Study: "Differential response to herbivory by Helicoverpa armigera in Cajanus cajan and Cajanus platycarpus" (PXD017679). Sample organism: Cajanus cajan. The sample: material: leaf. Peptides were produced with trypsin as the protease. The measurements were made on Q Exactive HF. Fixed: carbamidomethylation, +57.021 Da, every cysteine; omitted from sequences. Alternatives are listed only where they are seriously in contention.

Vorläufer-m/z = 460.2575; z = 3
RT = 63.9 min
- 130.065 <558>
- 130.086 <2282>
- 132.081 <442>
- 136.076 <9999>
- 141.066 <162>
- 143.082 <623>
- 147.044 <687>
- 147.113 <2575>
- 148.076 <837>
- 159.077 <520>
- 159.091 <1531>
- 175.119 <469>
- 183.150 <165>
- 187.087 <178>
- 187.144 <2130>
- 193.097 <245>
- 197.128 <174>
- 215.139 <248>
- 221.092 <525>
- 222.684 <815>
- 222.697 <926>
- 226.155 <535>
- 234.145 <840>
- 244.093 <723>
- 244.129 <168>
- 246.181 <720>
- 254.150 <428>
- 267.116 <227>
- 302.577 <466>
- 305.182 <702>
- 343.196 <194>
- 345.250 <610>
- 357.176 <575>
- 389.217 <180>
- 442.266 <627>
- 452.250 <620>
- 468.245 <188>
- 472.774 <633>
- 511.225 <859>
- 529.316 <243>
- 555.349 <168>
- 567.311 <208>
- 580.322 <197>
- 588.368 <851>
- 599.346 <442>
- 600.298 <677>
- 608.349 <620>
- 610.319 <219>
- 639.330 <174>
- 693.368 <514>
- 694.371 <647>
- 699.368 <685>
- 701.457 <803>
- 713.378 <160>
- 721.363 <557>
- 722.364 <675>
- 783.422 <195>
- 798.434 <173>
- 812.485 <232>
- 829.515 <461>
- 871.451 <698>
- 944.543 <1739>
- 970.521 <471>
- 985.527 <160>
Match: YGTIDQLKDVVK
Confidence: 99%
PTMs: none
Calculated monoisotopic mass: 1377.7504 Da
Precursor mass error: +0.2 ppm
Cleavages seen: 10 of 11
Protein: alpha-amylase (KK1_014835, A0A151SX92)
Location: 598-609
Order taken from the database: K8-D9
Fragment assignments: y1-NH3 130.086; Y immonium 136.076; int(GT-H2O) 141.066; y1 147.113; int(GT) 159.077; int(TI-CO) 187.144; a2 193.097; int(TI-H2O) 197.128; int(TI) 215.139; b2 221.092; int(DQ) 244.093; int(KD) 244.129; y2 246.181; int(KDV) 343.196; y3 345.250; int(IDQ) 357.176; y4-H2O 442.266; y8++ 472.774; y9++ 529.316; y5 588.368; y11-H2O++ 599.346; y11++ 608.349; y6 701.457; y7-NH3 812.485; y7 829.515; y8 944.543